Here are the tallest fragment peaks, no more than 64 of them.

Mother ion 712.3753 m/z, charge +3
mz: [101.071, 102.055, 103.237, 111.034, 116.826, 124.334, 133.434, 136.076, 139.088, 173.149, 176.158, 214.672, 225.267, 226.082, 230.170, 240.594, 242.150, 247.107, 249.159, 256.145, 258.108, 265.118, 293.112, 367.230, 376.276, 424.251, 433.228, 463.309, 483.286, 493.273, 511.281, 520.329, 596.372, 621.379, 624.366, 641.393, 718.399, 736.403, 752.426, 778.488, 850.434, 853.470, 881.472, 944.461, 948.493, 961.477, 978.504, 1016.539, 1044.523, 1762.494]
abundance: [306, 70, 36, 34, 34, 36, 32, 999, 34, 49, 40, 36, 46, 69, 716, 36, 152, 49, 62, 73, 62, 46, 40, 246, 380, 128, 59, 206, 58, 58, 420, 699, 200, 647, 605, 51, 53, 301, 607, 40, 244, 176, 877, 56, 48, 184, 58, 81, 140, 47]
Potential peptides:
1. (tmt)-HGSLQEYLQNDTGSK(tmt) (secure, 99%)
Elemental formula: C86[13C]8H149N23[15N]2O31; Theoretical neutral mass: 2134.1060 Da; Precursor error: -0.9 ppm; Bond coverage: 13 of 14; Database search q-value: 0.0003; Protein: Tyrosine-protein kinase FRK (FRK, P42685); Organism: Homo sapiens; Measured neutral mass: 2134.104 Da; Order not fixed by the main ion series: Q9-N10
Peak annotations: 101.071: imm Q; 102.055: imm E; 136.076: imm Y; 230.170: whole tag; 242.150: int(LQ); 256.145: b3++; 258.108: int(QE); 265.118: int(EY-CO); 293.112: int(EY); 367.230: b1; 376.276: y1; 424.251: b2; 463.309: y2; 483.286: a3; 493.273: b3-H2O; 511.281: b3; 520.329: y3; 596.372: a4; 621.379: y4; 624.366: b4; 718.399: y5-H2O; 736.403: y5; 752.426: b5; 853.470: a6; 881.472: b6; 961.477: y7-NH3; 978.504: y7; 1016.539: a7; 1044.523: b7

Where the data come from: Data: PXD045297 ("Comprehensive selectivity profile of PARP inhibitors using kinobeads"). Organism(s): Homo sapiens. The sample: material: lysate mix of HEK293, K-562, HepG2 cells and placenta; method: kinobeads pull-down, TMT labelled. The protease here was trypsin.